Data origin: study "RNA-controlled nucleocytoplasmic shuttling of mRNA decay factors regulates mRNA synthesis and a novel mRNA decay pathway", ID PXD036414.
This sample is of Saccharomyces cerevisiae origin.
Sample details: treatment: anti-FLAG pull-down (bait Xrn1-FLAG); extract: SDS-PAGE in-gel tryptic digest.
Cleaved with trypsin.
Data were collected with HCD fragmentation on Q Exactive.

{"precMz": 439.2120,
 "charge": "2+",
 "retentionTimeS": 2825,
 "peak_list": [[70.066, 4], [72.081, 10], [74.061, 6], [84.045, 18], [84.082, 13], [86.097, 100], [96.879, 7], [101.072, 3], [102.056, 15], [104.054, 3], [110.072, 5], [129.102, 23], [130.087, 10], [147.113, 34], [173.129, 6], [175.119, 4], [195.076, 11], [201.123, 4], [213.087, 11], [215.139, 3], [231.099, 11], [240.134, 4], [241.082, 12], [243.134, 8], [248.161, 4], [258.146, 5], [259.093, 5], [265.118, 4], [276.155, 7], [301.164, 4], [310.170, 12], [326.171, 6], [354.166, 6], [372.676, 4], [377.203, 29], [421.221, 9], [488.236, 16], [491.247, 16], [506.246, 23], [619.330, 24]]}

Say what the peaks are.
147.113 (y1 +K); 276.155 (y2 +E); 377.203 (y3 +T); 506.246 (y4 +E); 619.330 (y5 +L); 310.170 (y5(2+)); 259.093 (b2 +EE); 129.102 (y1-H2O); 130.087 (y1-NH3); 258.146 (y2-H2O); 488.236 (y4-H2O); 301.164 (y5-H2O(2+)); 241.082 (b2-H2O); 354.166 (b3-H2O); 102.056 (a1); 231.099 (a2); 215.139 (internal EL-CO); 243.134 (internal EL); 74.061 (imm. T); 84.045 (imm. E-H2O); 84.082 (imm. K-NH3); 86.097 (imm. L/I)

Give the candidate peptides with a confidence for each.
{"EELETEK": "secure, 99%"}

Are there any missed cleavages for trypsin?
There are none.